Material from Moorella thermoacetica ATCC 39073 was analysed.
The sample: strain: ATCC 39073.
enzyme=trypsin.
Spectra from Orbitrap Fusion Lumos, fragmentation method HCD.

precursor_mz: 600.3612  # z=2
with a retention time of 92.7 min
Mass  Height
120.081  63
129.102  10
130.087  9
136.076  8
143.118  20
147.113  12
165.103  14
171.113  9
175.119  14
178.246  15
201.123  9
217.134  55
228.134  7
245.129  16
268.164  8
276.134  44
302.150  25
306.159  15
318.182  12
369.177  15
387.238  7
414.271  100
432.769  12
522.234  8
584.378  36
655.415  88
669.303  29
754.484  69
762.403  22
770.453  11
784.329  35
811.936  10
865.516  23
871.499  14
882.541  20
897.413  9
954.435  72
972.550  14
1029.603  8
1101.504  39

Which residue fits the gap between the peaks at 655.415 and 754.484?
The two peaks differ by 99.069; this matches valine (V), residue mass 99.068.

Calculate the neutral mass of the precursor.
1198.708 Da, obtained as 2 × (m/z − 1.00728).

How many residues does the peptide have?
Residues: 12.

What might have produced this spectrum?
GLFQVAGLPGLK
ID confidence: confident, 99%
Also possible: none

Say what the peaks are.
147.113	y1
414.271	y4
584.378	y6
655.415	y7
754.484	y8
882.541	y9
1029.603	y10
171.113	b2
318.182	b3
129.102	y1-H2O
130.087	y1-NH3
865.516	y9-NH3
143.118	a2
228.134	internal-QV
268.164	internal-GLP
276.134	internal-FQ
120.081	imm F